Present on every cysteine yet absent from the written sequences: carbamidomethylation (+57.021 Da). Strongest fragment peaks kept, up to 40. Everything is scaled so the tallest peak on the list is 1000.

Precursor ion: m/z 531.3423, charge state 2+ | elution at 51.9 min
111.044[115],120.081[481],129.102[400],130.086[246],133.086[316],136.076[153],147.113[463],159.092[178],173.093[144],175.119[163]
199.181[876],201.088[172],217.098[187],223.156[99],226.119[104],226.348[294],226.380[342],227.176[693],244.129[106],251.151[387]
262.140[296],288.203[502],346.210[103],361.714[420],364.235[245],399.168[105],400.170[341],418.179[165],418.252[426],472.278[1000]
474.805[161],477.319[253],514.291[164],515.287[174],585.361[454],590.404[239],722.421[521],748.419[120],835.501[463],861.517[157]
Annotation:
ion	m/z
y1	147.113
y2	262.140
y4	472.278
y5	585.361
y6	722.421
y6^2	361.714
y7	835.501
y7^2	418.252
b2	227.176
b4	477.319
b5	590.404
y1-H2O	129.102
y1-NH3	130.086
y2-H2O	244.129
a2	199.181
internal IH-CO	223.156
internal IH	251.151
internal LIH	364.235
Candidate: LLIHLPLDK (secure)
Modified residues: none; Chemical formula: C51H88N12O12; Monoisotopic mass: 1060.6645 Da; Protein: Protein furry homolog-like (FRYL, O94915); Residues: 2029-2037; Observed mass: 1060.670 Da

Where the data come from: Taxon: Homo sapiens. The study tests whether a molecular glue-based PROTAC (CV2a), linking a 14-3-3/ERα stabilizer to a VHL ligand, stabilizes the 14-3-3/ERα complex in cells. MCF7 cells were treated with vehicle (DMSO) or 10 µM CV2a for 6 or 24 h, and endogenous 14-3-3 was immunoprecipitated and its interactors were profiled by label-free LC-MS/MS. Protease: trypsin. Run on Orbitrap Exploris 480, fragmented with HCD.